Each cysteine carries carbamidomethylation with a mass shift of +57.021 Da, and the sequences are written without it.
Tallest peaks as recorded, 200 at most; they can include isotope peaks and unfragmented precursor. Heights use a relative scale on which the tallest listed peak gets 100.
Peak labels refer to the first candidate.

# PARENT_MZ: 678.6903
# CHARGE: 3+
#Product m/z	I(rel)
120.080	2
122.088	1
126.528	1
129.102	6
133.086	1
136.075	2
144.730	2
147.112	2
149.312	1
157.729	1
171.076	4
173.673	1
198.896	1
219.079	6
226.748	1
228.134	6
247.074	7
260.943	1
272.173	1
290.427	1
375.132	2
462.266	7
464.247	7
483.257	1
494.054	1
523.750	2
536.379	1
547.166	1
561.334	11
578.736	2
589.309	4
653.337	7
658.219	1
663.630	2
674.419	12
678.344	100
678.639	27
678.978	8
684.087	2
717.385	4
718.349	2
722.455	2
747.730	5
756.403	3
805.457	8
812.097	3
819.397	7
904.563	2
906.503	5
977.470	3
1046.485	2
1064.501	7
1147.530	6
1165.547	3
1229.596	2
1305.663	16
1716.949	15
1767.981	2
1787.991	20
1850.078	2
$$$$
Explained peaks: a2+ at 219.079 | b2+ at 247.074 | b4+ at 375.132 | y4+ at 462.266 | y5+ at 561.334 | y12++ at 653.337 | y6+ at 674.419 | y13++ at 717.385 | y7+ at 805.457 | y8+ at 906.503 | b12+ at 1229.596 | y12+ at 1305.663 | y16+ at 1716.949 | y17+ at 1787.991
Potential peptides: {"DMAGLLKPAACTMLVSSLR": 0.99}
PTMs: only the fixed ones; Monoisotopic mass: 2033.0472 Da; Precursor error: +0.9 ppm; Share of listed intensity explained: 34%; Backbone bonds with an ion: 10 of 18; Measured neutral mass: 2033.049 Da

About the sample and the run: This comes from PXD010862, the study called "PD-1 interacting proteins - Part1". In terms of species, the sample is from Mus musculus. The study identifies proteins interacting with the coinhibitory receptor PD-1 in primary mouse CD4+ effector T cells by affinity purification of endogenously Twin-Strep-tagged PD-1 followed by mass spectrometry. Cells from PD-1-OST knock-in mice and from wild-type control mice were left unstimulated or treated with pervanadate for 2, 5 or 15 min, in three independent biological replicates. Sample details: material: CD4+ effector T cells; extract: Strep-Tactin affinity purification of PD-1 complexes. Proteolysis was carried out with trypsin. What were the spectra measured on? Orbitrap Fusion Lumos. Charge deconvolution was applied to those fragments whose charge was readable.